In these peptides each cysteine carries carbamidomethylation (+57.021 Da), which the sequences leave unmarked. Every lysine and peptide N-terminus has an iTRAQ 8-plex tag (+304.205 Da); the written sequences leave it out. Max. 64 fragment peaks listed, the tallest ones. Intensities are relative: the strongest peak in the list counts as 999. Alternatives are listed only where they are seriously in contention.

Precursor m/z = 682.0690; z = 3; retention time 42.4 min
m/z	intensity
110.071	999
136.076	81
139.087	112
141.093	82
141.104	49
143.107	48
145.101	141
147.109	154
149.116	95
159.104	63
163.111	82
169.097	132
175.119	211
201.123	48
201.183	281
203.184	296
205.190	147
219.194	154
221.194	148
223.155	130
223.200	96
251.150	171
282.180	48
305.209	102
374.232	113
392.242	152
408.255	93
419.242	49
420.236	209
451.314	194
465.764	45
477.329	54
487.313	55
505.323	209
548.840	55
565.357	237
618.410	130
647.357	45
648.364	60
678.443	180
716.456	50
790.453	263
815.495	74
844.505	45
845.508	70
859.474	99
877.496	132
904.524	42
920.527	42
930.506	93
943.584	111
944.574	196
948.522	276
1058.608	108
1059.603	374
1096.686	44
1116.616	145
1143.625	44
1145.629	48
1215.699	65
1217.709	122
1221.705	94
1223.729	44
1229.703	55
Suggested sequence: SLLGDSAPALHLNK
Est. probability: 99%
Modifications: only the fixed ones
Elemental formula: C77[13C]14H154N24[15N]2O26
Intensity explained: 50%
Bonds covered: 11 of 13
Protein match: Arf-GAP domain and FG repeat-containing protein 1 (AGFG1, A0A452G3Q7)
Protein positions: 162-175
Observed mass: 2043.185 Da
Labelled peaks:
110.071: imm(H)
169.097: int AP
223.155: int LH-CO
251.150: int LH
282.180: int PAL
305.209: whole tag
392.242: b1
408.255: y4²⁺
451.314: y1
477.329: a2
487.313: b2-H2O
505.323: b2
548.840: y7²⁺
565.357: y2
618.410: b3
678.443: y3
790.453: b5
815.495: y4
859.474: b6-H2O
877.496: b6
920.527: a7
930.506: b7-H2O
948.522: b7
1096.686: y7
1116.616: b9
1229.703: b10

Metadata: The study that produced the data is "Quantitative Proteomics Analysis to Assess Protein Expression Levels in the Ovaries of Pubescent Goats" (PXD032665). Species of origin: Capra hircus. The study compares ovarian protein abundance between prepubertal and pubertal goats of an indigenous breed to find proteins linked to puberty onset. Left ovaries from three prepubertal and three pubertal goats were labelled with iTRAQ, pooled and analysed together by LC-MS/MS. The sample: strain: Anhui white goat; material: ovary; itraq mix: prepubertal and pubertal ovaries. Proteins were cut into peptides with trypsin. MS used: Q Exactive HF.